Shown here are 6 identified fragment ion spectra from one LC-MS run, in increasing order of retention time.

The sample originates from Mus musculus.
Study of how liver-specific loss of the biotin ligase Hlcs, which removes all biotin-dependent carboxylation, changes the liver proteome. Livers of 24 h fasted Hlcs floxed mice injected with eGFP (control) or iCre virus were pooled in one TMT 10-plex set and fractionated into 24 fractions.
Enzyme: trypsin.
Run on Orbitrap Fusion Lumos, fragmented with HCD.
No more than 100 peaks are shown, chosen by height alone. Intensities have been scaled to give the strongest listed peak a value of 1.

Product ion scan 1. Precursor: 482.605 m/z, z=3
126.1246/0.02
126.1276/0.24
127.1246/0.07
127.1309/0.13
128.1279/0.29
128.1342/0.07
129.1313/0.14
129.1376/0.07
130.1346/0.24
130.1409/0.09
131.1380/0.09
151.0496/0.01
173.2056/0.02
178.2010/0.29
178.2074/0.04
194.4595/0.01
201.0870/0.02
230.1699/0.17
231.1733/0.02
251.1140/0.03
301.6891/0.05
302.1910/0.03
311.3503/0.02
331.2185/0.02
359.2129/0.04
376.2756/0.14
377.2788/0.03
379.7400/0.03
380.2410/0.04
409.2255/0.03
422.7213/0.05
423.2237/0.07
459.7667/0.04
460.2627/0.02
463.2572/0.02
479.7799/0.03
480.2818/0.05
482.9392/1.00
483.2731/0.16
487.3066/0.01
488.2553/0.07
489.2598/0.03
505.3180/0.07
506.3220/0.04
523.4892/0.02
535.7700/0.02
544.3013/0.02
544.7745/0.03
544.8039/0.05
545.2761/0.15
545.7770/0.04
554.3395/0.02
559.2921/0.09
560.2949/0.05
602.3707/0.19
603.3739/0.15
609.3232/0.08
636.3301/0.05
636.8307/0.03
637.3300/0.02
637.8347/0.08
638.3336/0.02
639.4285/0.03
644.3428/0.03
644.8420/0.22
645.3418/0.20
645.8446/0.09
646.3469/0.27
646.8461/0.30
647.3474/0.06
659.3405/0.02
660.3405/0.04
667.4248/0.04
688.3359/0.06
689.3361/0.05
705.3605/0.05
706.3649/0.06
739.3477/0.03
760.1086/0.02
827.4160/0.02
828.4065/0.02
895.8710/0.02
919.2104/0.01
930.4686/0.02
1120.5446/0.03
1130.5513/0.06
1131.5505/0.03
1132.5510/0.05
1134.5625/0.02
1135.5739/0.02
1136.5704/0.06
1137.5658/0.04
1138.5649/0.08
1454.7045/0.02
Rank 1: (+229.16)-EEAERPEK(+229.16)
Assignment confidence: 99%
PTMs: a TMT 6/10/11-plex tag on the N-terminus and a TMT 6/10/11-plex tag on K8
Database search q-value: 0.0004
Order not fixed by the main ion series: none
Identified fragments: 126.1246 [reporter ion], 126.1276 [reporter ion], 127.1246 [reporter ion], 127.1309 [reporter ion], 128.1279 [reporter ion], 128.1342 [reporter ion], 129.1313 [reporter ion], 129.1376 [reporter ion], 130.1346 [reporter ion], 130.1409 [reporter ion], 131.1380 [reporter ion], 230.1699 [whole tag], 231.1733 [whole tag isotope], 301.6891 [y3 2+], 302.1910 [y3 2+ isotope], 331.2185 [a1], 359.2129 [b1], 376.2756 [y1], 377.2788 [y1 isotope], 379.7400 [y4 2+], 422.7213 [b5 2+], 460.2627 [a2], 479.7799 [y6 2+], 487.3066 [y2-H2O], 488.2553 [b2], 489.2598 [b2 isotope], 505.3180 [y2], 506.3220 [y2 isotope], 535.7700 [b7 2+], 544.3013 [y7 2+], 559.2921 [b3], 560.2949 [b3 isotope], 602.3707 [y3], 603.3739 [y3 isotope], 660.3405 [a4], 688.3359 [b4], 689.3361 [b4 isotope], 827.4160 [b5-NH3]

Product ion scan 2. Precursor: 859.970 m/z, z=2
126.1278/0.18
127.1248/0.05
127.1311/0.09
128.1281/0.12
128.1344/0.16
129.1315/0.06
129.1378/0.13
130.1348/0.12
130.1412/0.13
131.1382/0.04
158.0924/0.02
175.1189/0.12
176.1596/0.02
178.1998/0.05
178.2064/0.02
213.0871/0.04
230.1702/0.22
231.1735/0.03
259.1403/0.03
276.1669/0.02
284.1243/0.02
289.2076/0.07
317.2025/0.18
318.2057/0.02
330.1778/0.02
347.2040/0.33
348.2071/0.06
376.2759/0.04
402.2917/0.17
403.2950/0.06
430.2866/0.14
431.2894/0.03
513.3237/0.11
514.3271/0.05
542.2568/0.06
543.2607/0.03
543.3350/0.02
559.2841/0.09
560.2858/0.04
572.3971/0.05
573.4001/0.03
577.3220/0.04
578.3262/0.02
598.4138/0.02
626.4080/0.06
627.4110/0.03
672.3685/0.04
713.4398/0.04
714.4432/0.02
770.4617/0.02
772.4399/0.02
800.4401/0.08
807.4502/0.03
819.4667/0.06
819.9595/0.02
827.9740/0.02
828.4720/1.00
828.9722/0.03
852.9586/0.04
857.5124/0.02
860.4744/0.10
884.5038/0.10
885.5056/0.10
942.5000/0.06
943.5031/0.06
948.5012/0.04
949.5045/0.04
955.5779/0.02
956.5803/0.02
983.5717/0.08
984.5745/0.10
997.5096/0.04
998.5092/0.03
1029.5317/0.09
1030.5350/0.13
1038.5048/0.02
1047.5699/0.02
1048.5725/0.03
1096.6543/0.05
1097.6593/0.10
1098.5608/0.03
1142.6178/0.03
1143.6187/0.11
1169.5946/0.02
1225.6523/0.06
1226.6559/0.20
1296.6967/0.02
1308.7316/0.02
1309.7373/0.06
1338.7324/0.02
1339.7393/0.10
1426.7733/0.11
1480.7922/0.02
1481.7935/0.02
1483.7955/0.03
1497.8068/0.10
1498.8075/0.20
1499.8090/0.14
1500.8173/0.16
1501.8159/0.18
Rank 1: (+229.16)-SIM(+15.99)ISGNVLPDATR
Assignment confidence: 99%
PTMs: a TMT 6/10/11-plex tag on the N-terminus and oxidation on M3
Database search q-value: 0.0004
Order not fixed by the main ion series: G6-N7, P10-D11
Identified fragments: 126.1278 [reporter ion], 127.1248 [reporter ion], 127.1311 [reporter ion], 128.1281 [reporter ion], 128.1344 [reporter ion], 129.1315 [reporter ion], 129.1378 [reporter ion], 130.1348 [reporter ion], 130.1412 [reporter ion], 131.1382 [reporter ion], 158.0924 [y1-NH3], 175.1189 [y1], 230.1702 [whole tag], 231.1735 [whole tag isotope], 259.1403 [y2-NH3], 276.1669 [y2], 284.1243 [internal-PDA], 289.2076 [a1], 317.2025 [b1], 318.2057 [b1 isotope], 330.1778 [y3-NH3], 347.2040 [y3], 348.2071 [y3 isotope], 402.2917 [a2], 403.2950 [a2 isotope], 430.2866 [b2], 431.2894 [b2 isotope], 513.3237 [b3-CH4SO], 514.3271 [b3-CH4SO isotope], 542.2568 [y5-NH3], 543.2607 [y5-NH3 isotope], 559.2841 [y5], 560.2858 [y5 isotope], 577.3220 [b3], 578.3262 [b3 isotope], 626.4080 [b4-CH4SO], 627.4110 [b4-CH4SO isotope], 672.3685 [y6], 713.4398 [b5-CH4SO], 714.4432 [b5-CH4SO isotope], 770.4617 [b6-CH4SO], 827.9740 [prec-CH4SO 2+], 884.5038 [b7-CH4SO], 885.5056 [b7-CH4SO isotope], 942.5000 [y9], 943.5031 [y9 isotope], 948.5012 [b7], 949.5045 [b7 isotope], 983.5717 [b8-CH4SO], 1029.5317 [y10], 1030.5350 [b8-NH3], 1047.5699 [b8], 1096.6543 [b9-CH4SO], 1142.6178 [y11], 1143.6187 [b9-NH3], 1225.6523 [y12-CH4SO], 1308.7316 [b11-CH4SO], 1338.7324 [y13-CH4SO]

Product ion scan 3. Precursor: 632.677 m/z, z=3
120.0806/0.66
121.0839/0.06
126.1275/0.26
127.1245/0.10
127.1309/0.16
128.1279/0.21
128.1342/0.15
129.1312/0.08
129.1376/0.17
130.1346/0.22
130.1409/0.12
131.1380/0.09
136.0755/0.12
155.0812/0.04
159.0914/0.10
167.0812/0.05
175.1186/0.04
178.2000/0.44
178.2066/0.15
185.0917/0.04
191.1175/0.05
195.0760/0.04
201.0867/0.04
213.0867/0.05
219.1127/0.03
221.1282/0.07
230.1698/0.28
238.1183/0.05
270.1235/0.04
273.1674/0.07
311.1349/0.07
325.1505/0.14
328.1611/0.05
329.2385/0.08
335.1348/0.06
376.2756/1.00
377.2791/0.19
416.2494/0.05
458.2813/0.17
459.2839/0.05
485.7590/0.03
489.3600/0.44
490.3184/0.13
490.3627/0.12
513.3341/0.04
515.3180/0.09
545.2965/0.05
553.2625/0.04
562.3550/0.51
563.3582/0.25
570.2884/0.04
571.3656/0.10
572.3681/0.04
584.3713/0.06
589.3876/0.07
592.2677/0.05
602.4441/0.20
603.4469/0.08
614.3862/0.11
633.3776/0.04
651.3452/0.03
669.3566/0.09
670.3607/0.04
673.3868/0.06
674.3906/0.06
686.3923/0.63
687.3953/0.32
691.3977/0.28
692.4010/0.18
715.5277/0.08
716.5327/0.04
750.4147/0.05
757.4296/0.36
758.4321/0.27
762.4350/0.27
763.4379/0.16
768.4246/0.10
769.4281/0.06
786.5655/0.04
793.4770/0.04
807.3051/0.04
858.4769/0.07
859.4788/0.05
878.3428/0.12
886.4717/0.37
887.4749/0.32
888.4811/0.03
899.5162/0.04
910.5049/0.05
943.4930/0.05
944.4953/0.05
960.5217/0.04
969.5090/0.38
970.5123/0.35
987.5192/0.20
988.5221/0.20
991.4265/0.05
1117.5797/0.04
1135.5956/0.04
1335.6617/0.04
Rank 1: (+229.16)-VELDAETFAEWK(+229.16)
Assignment confidence: 99%
PTMs: a TMT 6/10/11-plex tag on the N-terminus and a TMT 6/10/11-plex tag on K12
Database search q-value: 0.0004
Order not fixed by the main ion series: none
Identified fragments: 120.0806 [imm. F], 121.0839 [imm. F isotope], 126.1275 [reporter ion], 127.1245 [reporter ion], 127.1309 [reporter ion], 128.1279 [reporter ion], 128.1342 [reporter ion], 129.1312 [reporter ion], 129.1376 [reporter ion], 130.1346 [reporter ion], 130.1409 [reporter ion], 131.1380 [reporter ion], 159.0914 [imm. W], 191.1175 [internal-FA-CO], 201.0867 [internal-AE], 219.1127 [internal-FA], 230.1698 [whole tag], 273.1674 [y2-NH3 2+], 329.2385 [b1], 376.2756 [y1], 377.2791 [y1 isotope], 458.2813 [b2], 459.2839 [b2 isotope], 562.3550 [y2], 563.3582 [y2 isotope], 571.3656 [b3], 572.3681 [b3 isotope], 673.3868 [y3-H2O], 674.3906 [y3-H2O isotope], 686.3923 [b4], 687.3953 [b4 isotope], 691.3977 [y3], 692.4010 [y3 isotope], 757.4296 [b5], 758.4321 [b5 isotope], 762.4350 [y4], 763.4379 [y4 isotope], 858.4769 [a6], 859.4788 [a6 isotope], 886.4717 [b6], 887.4749 [b6 isotope], 888.4811 [b6 2nd isotope], 969.5090 [b7-H2O], 970.5123 [b7-H2O isotope], 987.5192 [b7], 988.5221 [b7 isotope]

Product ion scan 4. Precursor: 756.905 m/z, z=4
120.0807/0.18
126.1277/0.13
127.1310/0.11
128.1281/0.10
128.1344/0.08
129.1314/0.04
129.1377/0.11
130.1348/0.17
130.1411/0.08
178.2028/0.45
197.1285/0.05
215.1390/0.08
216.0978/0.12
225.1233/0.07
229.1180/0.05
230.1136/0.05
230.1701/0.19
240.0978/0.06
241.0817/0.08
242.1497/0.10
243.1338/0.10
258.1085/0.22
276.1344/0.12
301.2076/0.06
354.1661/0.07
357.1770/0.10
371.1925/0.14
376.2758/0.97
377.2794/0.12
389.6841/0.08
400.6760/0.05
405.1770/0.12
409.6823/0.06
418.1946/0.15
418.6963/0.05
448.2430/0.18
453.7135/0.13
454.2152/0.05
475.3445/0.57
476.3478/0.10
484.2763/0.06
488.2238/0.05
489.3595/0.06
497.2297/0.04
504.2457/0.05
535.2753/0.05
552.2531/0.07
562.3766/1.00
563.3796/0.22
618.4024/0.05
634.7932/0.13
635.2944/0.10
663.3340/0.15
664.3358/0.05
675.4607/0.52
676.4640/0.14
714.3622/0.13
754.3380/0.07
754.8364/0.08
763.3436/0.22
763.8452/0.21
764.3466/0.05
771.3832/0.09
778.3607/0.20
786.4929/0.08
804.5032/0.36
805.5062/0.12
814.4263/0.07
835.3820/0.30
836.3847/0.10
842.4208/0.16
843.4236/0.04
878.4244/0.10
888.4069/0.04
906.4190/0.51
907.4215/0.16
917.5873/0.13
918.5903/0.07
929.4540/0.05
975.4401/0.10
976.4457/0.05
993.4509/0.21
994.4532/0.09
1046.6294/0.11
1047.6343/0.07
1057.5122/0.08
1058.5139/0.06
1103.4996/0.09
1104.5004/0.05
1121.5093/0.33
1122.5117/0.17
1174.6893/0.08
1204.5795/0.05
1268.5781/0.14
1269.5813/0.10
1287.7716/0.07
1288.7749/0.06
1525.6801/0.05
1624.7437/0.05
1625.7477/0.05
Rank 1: (+229.16)-AM(+15.99)SQDGASQFQEVILQELELSVK(+229.16)
Assignment confidence: 99%
PTMs: a TMT 6/10/11-plex tag on the N-terminus, oxidation on M2 and a TMT 6/10/11-plex tag on K23
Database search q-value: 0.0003
Order not fixed by the main ion series: Q11-E12
Identified fragments: 120.0807 [imm. F], 126.1277 [reporter ion], 127.1310 [reporter ion], 128.1281 [reporter ion], 128.1344 [reporter ion], 129.1314 [reporter ion], 129.1377 [reporter ion], 130.1348 [reporter ion], 130.1411 [reporter ion], 215.1390 [internal-EL-CO], 216.0978 [internal-SQ], 225.1233 [internal-EL-H2O], 229.1180 [internal-EV], 230.1136 [internal-QE-CO], 230.1701 [whole tag], 240.0978 [internal-QE-H2O], 242.1497 [internal-LQ], 243.1338 [internal-EL], 258.1085 [internal-QE], 276.1344 [internal-QF], 301.2076 [b1], 357.1770 [internal-QEV], 371.1925 [internal-LQE], 376.2758 [y1], 377.2794 [y1 isotope], 405.1770 [internal-FQE], 448.2430 [b2], 475.3445 [y2], 476.3478 [y2 isotope], 484.2763 [internal-ILQE], 504.2457 [internal-FQEV], 535.2753 [b3], 562.3766 [y3], 563.3796 [y3 isotope], 663.3340 [b4], 664.3358 [b4 isotope], 675.4607 [y4], 676.4640 [y4 isotope], 714.3622 [b5-CH4SO], 771.3832 [b6-CH4SO], 778.3607 [b5], 786.4929 [y5-H2O], 804.5032 [y5], 805.5062 [y5 isotope], 835.3820 [b6], 836.3847 [b6 isotope], 842.4208 [b7-CH4SO], 843.4236 [b7-CH4SO isotope], 878.4244 [a7], 888.4069 [b7-H2O], 906.4190 [b7], 907.4215 [b7 isotope], 917.5873 [y6], 918.5903 [y6 isotope], 929.4540 [b8-CH4SO], 975.4401 [b8-H2O], 976.4457 [b8-H2O isotope], 993.4509 [b8], 994.4532 [b8 isotope], 1046.6294 [y7], 1047.6343 [y7 isotope], 1057.5122 [b9-CH4SO], 1058.5139 [b9-CH4SO isotope], 1103.4996 [b9-H2O], 1104.5004 [b9-H2O isotope], 1121.5093 [b9], 1122.5117 [b9 isotope], 1174.6893 [y8], 1204.5795 [b10-CH4SO], 1268.5781 [b10], 1269.5813 [b10 isotope], 1287.7716 [y9], 1288.7749 [y9 isotope], 1525.6801 [b12], 1624.7437 [b13], 1625.7477 [b13 isotope]

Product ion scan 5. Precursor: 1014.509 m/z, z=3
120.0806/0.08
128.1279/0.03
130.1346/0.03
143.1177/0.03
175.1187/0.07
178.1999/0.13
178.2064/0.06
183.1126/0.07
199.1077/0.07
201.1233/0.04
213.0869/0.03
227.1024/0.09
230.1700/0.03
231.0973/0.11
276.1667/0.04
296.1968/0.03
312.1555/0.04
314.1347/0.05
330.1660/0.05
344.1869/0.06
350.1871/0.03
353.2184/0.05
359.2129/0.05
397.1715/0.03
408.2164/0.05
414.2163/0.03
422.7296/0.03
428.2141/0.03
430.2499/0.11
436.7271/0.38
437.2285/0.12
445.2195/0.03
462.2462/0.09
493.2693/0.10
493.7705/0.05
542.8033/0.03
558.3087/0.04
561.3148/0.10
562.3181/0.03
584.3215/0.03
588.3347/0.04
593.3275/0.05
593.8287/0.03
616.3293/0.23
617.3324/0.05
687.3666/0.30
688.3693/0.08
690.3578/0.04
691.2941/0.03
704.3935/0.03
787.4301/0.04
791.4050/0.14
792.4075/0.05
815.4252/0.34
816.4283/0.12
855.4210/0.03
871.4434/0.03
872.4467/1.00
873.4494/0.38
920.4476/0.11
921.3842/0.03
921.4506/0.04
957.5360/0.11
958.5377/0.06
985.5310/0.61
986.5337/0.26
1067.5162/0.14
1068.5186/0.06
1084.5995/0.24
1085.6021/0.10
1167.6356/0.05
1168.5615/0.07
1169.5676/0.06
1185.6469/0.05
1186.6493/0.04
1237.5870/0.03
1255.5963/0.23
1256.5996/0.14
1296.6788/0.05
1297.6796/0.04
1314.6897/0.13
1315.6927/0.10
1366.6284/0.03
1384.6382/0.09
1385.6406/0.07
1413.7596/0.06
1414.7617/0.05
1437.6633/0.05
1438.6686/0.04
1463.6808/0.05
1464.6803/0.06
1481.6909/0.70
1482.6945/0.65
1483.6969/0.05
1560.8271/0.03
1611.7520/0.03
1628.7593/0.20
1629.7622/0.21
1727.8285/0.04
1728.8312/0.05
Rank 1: (+229.16)-EAWAQGLVTEVFPESTFETEVWTR
Assignment confidence: 99%
PTMs: a TMT 6/10/11-plex tag on the N-terminus
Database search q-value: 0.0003
Order not fixed by the main ion series: none
Identified fragments: 120.0806 [imm. F], 128.1279 [reporter ion], 130.1346 [reporter ion], 175.1187 [y1], 183.1126 [internal-VT-H2O], 199.1077 [internal-PE-CO], 201.1233 [internal-VT], 213.0869 [internal-TE-H2O], 227.1024 [internal-PE], 230.1700 [whole tag], 231.0973 [internal-TE], 276.1667 [y2], 312.1555 [internal-VTE-H2O], 314.1347 [internal-PES], 330.1660 [internal-VTE], 359.2129 [b1], 430.2499 [b2], 445.2195 [y3-NH3], 462.2462 [y3], 561.3148 [y4], 562.3181 [y4 isotope], 588.3347 [a3], 616.3293 [b3], 617.3324 [b3 isotope], 687.3666 [b4], 688.3693 [b4 isotope], 690.3578 [y5], 691.2941 [internal-PESTFE], 787.4301 [a5], 791.4050 [y6], 792.4075 [y6 isotope], 815.4252 [b5], 816.4283 [b5 isotope], 855.4210 [b6-NH3], 872.4467 [b6], 873.4494 [b6 isotope], 920.4476 [y7], 921.4506 [y7 isotope], 957.5360 [a7], 958.5377 [a7 isotope], 985.5310 [b7], 986.5337 [b7 isotope], 1067.5162 [y8], 1068.5186 [y8 isotope], 1084.5995 [b8], 1085.6021 [b8 isotope], 1167.6356 [b9-H2O], 1168.5615 [y9], 1169.5676 [y9 isotope], 1185.6469 [b9], 1186.6493 [b9 isotope], 1237.5870 [y10-H2O], 1255.5963 [y10], 1256.5996 [y10 isotope], 1296.6788 [b10-H2O], 1297.6796 [b10-H2O isotope], 1314.6897 [b10], 1315.6927 [b10 isotope], 1366.6284 [y11-H2O], 1384.6382 [y11], 1385.6406 [y11 isotope], 1413.7596 [b11], 1414.7617 [b11 isotope], 1463.6808 [y12-H2O], 1464.6803 [y12-H2O isotope], 1481.6909 [y12], 1482.6945 [y12 isotope], 1483.6969 [y12 2nd isotope], 1560.8271 [b12], 1628.7593 [y13], 1629.7622 [y13 isotope], 1727.8285 [y14], 1728.8312 [y14 isotope]

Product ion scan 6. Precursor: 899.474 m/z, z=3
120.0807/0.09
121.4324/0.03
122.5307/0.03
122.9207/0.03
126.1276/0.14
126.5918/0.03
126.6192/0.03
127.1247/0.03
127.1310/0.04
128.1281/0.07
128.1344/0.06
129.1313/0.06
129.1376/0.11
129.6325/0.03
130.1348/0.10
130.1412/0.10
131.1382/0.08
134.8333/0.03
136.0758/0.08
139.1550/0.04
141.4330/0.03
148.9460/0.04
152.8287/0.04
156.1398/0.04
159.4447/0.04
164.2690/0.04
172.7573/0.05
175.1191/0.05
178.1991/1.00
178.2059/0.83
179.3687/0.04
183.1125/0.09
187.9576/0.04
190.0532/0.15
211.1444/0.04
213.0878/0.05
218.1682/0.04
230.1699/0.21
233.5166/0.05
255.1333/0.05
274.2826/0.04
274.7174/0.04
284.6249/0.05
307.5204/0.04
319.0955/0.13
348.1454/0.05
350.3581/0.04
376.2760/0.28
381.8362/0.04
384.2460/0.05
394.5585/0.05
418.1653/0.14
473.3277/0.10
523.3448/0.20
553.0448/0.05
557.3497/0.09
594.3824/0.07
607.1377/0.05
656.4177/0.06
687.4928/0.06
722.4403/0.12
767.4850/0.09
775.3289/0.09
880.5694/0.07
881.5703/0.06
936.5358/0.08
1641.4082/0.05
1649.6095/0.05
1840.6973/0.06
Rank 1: (+42.01)-M(+15.99)EVASQALGPLVTELYDVQAFK(+229.16)
Assignment confidence: 90%
PTMs: acetylation on the N-terminus, oxidation on M1 and a TMT 6/10/11-plex tag on K22
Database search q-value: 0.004
Order not fixed by the main ion series: A4-A7, L8-Y16, D17-V18
Identified fragments: 120.0807 [imm. F], 126.1276 [reporter ion], 127.1247 [reporter ion], 127.1310 [reporter ion], 128.1281 [reporter ion], 128.1344 [reporter ion], 129.1313 [reporter ion], 129.1376 [reporter ion], 130.1348 [reporter ion], 130.1412 [reporter ion], 131.1382 [reporter ion], 136.0758 [imm. Y], 190.0532 [b1], 230.1699 [whole tag], 319.0955 [b2], 376.2760 [y1], 418.1653 [b3], 523.3448 [y2], 594.3824 [y3], 722.4403 [y4], 775.3289 [b7], 936.5358 [y6]